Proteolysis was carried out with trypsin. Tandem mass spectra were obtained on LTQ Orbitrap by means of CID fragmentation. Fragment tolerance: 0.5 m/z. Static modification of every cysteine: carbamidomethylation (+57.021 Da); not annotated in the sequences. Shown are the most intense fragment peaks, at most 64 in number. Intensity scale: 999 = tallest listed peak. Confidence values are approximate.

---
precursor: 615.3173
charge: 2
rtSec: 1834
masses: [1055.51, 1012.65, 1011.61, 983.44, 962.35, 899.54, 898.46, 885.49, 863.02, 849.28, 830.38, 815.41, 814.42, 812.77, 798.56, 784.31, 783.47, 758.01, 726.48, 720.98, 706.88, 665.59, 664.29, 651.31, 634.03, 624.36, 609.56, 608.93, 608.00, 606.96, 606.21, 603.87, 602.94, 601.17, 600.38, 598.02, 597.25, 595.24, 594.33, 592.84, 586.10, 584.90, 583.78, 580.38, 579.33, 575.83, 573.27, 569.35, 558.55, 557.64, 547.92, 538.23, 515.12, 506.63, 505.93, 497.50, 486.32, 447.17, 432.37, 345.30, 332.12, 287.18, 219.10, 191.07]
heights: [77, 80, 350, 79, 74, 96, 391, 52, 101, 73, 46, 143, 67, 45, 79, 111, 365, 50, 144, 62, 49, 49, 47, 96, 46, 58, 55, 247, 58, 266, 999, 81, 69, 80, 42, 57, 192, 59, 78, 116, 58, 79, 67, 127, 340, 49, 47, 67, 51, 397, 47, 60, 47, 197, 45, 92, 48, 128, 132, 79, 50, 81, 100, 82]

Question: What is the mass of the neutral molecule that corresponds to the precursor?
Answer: With 1.00728 as the proton mass, (m/z − 1.00728) × 2 = 1228.620 Da.

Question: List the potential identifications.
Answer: FALDGFFGSLR [very high, 99%]

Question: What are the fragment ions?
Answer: y4 = 432.37, y5 = 579.33, y6 = 726.48, y7 = 783.47, y8 = 898.46, y9 = 1011.61, y9++ = 506.63, b2 = 219.10, b3 = 332.12, b4 = 447.17, b6 = 651.31, b10 = 1055.51, y9-H2O++ = 497.50, b5-H2O = 486.32, a2 = 191.07, precursor-H2O++ = 606.21, y5 isotope = 580.38, y7 isotope = 784.31, y8 isotope = 899.54, y9 isotope = 1012.65

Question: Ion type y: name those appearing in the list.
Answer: y4, y5, y6, y7, y8 and y9.

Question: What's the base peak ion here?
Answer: Assignment for m/z 606.21: precursor-H2O++, i.e. the whole peptide after loss of water.

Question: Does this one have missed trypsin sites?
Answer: No missed sites.

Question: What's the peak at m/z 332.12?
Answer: The ion at m/z 332.12 is b3, corresponding to the first 3 residues (FAL), charge 1+.